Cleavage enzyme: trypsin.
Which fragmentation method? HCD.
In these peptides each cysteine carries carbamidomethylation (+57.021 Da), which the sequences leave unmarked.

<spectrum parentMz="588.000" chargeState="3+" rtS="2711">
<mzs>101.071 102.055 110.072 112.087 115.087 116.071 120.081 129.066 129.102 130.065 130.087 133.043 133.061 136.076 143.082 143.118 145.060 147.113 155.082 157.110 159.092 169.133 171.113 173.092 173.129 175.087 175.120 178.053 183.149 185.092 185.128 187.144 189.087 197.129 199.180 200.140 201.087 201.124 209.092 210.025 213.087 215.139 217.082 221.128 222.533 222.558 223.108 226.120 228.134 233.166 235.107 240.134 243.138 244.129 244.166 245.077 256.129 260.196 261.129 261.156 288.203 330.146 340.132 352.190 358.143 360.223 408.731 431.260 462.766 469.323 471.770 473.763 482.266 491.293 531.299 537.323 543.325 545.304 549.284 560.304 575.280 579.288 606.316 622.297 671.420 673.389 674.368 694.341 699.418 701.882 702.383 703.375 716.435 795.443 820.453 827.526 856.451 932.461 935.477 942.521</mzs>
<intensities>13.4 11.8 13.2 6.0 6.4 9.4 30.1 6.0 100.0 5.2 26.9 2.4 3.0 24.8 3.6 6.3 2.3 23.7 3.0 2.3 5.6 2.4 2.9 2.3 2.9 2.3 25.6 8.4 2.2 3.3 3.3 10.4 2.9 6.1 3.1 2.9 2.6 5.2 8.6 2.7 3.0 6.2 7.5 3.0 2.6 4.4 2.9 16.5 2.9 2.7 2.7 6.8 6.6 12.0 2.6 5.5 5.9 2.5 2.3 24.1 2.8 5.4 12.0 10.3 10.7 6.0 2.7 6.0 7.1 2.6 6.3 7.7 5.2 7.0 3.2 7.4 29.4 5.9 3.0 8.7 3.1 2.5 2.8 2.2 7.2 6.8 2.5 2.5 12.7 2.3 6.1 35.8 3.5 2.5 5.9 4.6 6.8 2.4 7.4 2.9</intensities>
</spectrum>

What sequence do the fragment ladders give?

A neutral mass of 1760.978 Da follows from the precursor at m/z 588.000 with charge 3+.

In the y series, reading runs from the C-terminus and begins at water plus a proton (19.018):
y1 147.113: +128.095 = K
y2 261.156: +114.043 = N
y3 360.223: +99.067 = V
y4 431.260: +71.037 = A
y5 560.304: +129.044 = E
y6 673.389: +113.085 = L/I
y7 820.453: +147.064 = F
y8 935.477: +115.024 = D
Subtracting the last y ion from MH+: 826.51 = an open gap

From the N-terminus, the b series, with one proton (1.007) as its origin:
b? 469.323: +468.316 = an open gap
b? 699.418: +230.095 = a gap, perhaps E + T, or M + V
b? 942.521: +243.103 = a gap, perhaps D + K, or D + Q, or E + N, or G + W

b 699.418 plus y 935.477 differs from the neutral mass plus two protons by 128.10 = K

These singly charged ions give only part of the sequence: <gap 468.316><gap 230.095>KDFLEAVNK. L is written for L/I.

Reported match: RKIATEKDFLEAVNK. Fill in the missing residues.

The gap of 468.316 is RKIA, calculated 468.317.
The gap of 230.095 is TE, calculated 230.090.
The whole peptide comes to 1760.978 Da, against 1760.978 measured.

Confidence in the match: confident, 99%
Fragment matches: 147.113 -> y(1), 261.156 -> y(2), 360.223 -> y(3), 431.260 -> y(4), 560.304 -> y(5), 673.389 -> y(6), 820.453 -> y(7), 935.477 -> y(8), 469.323 -> b(4), 699.418 -> b(6), 942.521 -> b(8), 471.770 -> b(8)^2, 545.304 -> b(9)^2, 701.882 -> b(12)^2, 129.102 -> y(1)-H2O, 130.087 -> y(1)-NH3, 244.129 -> y(2)-NH3, 462.766 -> b(8)-H2O^2, 671.420 -> a(6), 102.055 -> immonium E, 112.087 -> immonium R-NH3, 120.081 -> immonium F